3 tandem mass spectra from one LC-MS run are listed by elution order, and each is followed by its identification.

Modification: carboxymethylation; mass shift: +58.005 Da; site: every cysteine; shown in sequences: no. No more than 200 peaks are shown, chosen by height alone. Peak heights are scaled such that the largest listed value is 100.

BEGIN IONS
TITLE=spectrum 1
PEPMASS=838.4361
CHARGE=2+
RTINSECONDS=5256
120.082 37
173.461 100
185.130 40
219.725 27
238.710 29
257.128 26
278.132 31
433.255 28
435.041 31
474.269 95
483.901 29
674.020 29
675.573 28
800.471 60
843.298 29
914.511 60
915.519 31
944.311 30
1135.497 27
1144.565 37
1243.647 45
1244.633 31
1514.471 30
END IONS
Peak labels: 120.082 is Imm-F; 185.130 is b2+; 474.269 is y4+; 800.471 is y7+; 914.511 is y8+; 915.519 is y8+ 13C; 1144.565 is y10+; 1243.647 is y11+
Putative IDs: {"LAFTVDDNPTKPTTR": "90%"}
Protein: WW domain-containing oxidoreductase (WWOX, Q9NZC7) | Neutral mass: 1674.858 Da

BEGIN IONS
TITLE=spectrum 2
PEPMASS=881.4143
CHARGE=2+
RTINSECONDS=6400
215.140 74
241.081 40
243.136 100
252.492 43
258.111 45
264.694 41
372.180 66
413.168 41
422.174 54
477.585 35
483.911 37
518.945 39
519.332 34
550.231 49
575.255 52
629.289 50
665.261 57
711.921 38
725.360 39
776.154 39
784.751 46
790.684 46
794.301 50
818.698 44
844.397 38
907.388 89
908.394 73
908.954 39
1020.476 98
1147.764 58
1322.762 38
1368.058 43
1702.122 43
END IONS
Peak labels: 215.140 is a2+; 243.136 is b2+; 258.111 is int EQ; 372.180 is b3+; 422.174 is y3+; 550.231 is y4+; 629.289 is b5+; 665.261 is y5+; 794.301 is y6+; 907.388 is y7+; 908.394 is y7+ 13C; 1020.476 is y8+
Putative IDs: {"LEEEQIILEDQNCK": "99%"}
Protein: Myosin-9 (MYH9, P35579) | Neutral mass: 1760.814 Da

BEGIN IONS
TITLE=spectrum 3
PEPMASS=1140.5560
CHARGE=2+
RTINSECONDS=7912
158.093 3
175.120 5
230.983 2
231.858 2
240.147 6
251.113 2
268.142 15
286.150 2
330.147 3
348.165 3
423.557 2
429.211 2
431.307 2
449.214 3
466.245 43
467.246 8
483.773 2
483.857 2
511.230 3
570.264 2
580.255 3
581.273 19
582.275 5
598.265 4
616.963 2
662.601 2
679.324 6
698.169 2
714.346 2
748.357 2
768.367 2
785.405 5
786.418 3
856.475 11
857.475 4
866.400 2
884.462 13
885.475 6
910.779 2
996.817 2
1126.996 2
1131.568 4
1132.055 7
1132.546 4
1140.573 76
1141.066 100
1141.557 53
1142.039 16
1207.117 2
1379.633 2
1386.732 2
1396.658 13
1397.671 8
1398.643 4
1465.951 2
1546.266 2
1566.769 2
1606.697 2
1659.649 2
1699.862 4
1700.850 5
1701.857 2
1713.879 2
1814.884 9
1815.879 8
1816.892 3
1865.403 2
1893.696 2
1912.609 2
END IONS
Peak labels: 158.093 is y1-NH3+; 175.120 is y1+; 240.147 is a2+; 251.113 is b2-NH3+; 268.142 is b2+; 286.150 is y3-NH3+; 348.165 is b3-NH3+; 449.214 is y4-NH3+; 466.245 is y4+; 467.246 is y4+ 13C; 511.230 is b4-NH3+; 581.273 is y5+; 582.275 is y5+ 13C; 598.265 is b5-NH3+; 768.367 is b7-NH3+; 785.405 is b7+; 856.475 is a8+; 857.475 is a8+ 13C; 866.400 is y8+; 884.462 is b8+; 1131.568 is precursor-H2O++; 1132.055 is precursor-NH3++; 1379.633 is y13-NH3+; 1396.658 is y13+; 1397.671 is y13+ 13C; 1566.769 is y15+; 1699.862 is b16+; 1814.884 is b17+; 1815.879 is b17+ 13C; 1816.892 is b17+ 13C2
Putative IDs: {"(pyro)-QRPYSVAVPAFSQGLDDYGAR": "90%"}
Protein: BAR/IMD domain-containing adapter protein 2 (BAIAP2, Q9UQB8) | Neutral mass: 2279.097 Da

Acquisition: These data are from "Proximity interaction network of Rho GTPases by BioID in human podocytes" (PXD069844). The sample comes from Homo sapiens. Cleavage enzyme: trypsin. The measurements were made on Orbitrap Fusion.